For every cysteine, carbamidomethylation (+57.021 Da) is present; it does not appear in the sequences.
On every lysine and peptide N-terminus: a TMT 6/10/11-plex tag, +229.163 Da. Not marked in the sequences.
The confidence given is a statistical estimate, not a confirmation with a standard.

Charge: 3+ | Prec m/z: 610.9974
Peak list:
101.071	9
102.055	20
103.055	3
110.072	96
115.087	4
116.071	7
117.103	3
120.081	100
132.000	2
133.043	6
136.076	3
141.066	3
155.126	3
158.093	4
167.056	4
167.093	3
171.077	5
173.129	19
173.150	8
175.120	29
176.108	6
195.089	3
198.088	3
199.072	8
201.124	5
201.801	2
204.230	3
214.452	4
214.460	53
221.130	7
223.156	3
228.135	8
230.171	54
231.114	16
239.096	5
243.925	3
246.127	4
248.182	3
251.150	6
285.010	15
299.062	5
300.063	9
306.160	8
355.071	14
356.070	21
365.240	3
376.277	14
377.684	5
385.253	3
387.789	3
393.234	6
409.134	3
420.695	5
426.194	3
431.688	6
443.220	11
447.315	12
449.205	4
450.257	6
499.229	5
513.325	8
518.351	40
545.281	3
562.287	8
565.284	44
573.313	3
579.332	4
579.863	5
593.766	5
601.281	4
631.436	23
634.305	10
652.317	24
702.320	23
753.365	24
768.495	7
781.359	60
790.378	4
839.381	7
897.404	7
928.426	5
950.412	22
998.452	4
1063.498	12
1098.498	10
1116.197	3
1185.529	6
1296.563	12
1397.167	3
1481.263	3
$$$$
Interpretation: DAEGSTCLHLAAK
Chance of being right: 99%
Formula: C72[13C]8H133N19[15N]2O25S
Explained intensity: 29%
Bond coverage: 8 of 12
Protein's organism: Homo sapiens
Neutral mass: 1829.970 Da
Matched peaks: 110.072: immonium H, 230.171: cleaved tag, 518.351: y3, 631.436: y4, 950.412: b7, 102.055: immonium E, 376.277: y1, 447.315: y2, 1063.498: b8, 768.495: y5, 133.043: immonium C(cam), 790.378: b6, 545.281: b3

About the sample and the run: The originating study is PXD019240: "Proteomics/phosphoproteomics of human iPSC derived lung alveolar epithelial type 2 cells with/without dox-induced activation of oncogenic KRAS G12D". This one is from Homo sapiens. Sample details: strain: iPSC line with NKX2-1 GFP and SFTPC tdTomato reporters; material: iPSC-derived alveolar epithelial type 2 cells; genotype: doxycycline-inducible KRAS G12D in AAVS1; extract: whole proteome; tmt mix: doxycycline vs vehicle. enzyme=trypsin. The instrument was Q Exactive HF-X. The software merged each recognised isotope cluster into one peak at charge 1.